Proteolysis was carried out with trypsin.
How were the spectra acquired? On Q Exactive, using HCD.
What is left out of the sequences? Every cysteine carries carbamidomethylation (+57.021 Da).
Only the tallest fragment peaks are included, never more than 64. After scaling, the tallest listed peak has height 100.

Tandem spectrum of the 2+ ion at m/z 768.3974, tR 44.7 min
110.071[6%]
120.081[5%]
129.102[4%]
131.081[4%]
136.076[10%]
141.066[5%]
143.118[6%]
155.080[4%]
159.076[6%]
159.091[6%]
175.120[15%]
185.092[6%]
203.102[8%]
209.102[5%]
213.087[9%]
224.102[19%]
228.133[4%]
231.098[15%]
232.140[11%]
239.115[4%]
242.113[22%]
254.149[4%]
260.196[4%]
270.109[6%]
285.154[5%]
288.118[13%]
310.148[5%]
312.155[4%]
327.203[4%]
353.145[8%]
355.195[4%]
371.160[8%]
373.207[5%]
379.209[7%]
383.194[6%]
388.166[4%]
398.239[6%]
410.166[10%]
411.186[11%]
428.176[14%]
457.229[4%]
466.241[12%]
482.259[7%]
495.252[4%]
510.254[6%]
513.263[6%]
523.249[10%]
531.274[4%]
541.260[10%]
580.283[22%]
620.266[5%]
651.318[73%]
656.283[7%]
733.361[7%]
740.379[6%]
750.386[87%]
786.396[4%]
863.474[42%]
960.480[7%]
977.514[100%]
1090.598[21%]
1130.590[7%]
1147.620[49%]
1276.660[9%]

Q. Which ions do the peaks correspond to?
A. 175.12 (y1); 232.14 (y2); 379.21 (y3); 466.24 (y4); 580.28 (y5); 651.32 (y6); 750.39 (y7); 863.47 (y8); 977.51 (y9); 1090.60 (y10); 1147.62 (y11); 1276.66 (y12); 159.08 (b2); 786.40 (b8); 733.36 (y7-NH3); 960.48 (y9-NH3); 1130.59 (y11-NH3); 141.07 (b2-H2O); 242.11 (b3-H2O); 371.16 (b4-H2O); 428.18 (b5-H2O); 541.26 (b6-H2O); 656.28 (b7-NH3); 131.08 (a2); 185.09 (internal TT-H2O); 203.10 (internal TT); 213.09 (internal TE-H2O); 228.13 (internal IN); 231.10 (internal TE); 270.11 (internal TEG-H2O); 285.15 (internal GIN); 288.12 (internal TEG); 327.20 (internal NLV); 398.24 (internal GINL); 120.08 (imm F)

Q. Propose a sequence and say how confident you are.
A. GTTEGINLVANSFGR
Conf.: almost certain

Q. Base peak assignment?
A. Identity of m/z 977.514: y9 - the last 9 residues (NLVANSFGR), charge 1+.